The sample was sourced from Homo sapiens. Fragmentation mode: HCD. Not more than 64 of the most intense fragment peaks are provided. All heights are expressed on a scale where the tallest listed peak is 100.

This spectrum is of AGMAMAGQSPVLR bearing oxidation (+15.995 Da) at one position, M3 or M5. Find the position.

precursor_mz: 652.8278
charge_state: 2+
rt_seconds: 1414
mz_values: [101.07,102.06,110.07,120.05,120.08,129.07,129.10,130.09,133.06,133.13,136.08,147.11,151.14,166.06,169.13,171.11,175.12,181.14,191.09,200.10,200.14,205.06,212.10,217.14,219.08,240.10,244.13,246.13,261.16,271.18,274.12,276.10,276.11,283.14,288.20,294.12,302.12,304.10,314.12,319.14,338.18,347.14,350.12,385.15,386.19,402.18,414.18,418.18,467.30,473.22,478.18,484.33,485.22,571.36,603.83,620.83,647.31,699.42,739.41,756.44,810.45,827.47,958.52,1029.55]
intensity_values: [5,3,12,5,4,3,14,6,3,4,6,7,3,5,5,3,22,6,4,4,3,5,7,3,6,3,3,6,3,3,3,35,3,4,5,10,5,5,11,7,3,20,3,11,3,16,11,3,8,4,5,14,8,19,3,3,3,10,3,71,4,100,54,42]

Putting the modification on M3 matches b3 at 276.10, y9 at 958.52 and y10 at 1029.55; putting it on M5 does not. The location is M3: AGM[Oxidation]AMAGQSPVLR.

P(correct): 99%
Identified fragments: 175.12 [y1], 288.20 [y2], 484.33 [y4], 571.36 [y5], 699.42 [y6], 756.44 [y7], 827.47 [y8], 958.52 [y9], 1029.55 [y10], 129.07 [b2], 276.10 [b3], 347.14 [b4], 478.18 [b5], 271.18 [y2-17], 467.30 [y4-17], 739.41 [y7-17], 810.45 [y8-17], 212.10 [b3-64], 283.14 [b4-64], 414.18 [b5-64], 485.22 [b6-64], 101.07 [a2], 319.14 [a4], 620.83 [prec-64^2], 191.09 [int(M[Oxidation]A-28)], 205.06 [int(GM[Oxidation])], 219.08 [int(M[Oxidation]A)], 274.12 [int(AMA)], 350.12 [int(M[Oxidation]AM)]